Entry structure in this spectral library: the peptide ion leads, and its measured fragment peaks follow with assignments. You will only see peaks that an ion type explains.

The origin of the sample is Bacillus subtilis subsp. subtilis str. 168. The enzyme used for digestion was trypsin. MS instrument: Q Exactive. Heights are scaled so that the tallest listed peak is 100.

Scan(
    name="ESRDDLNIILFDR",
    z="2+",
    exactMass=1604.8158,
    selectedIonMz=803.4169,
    m_z=[1605.824, 175.119, 1476.782, 1431.721, 1003.594, 603.236, 1233.638, 550.301, 1056.539, 890.513, 273.119, 120.081, 663.380, 943.442, 437.213, 420.188],
    abundance=[100, 14, 10, 5, 4, 3, 2, 2, 2, 1, 1, 1, 1, 1, 1, 1],
    ion=["precursor", "y1", "y12", "b12", "y8", "b5", "y10", "y4", "b9", "y7", "y2-NH3", "F immonium", "y5", "b8", "y3", "y3-NH3"]
)
Posterior probability: 0.99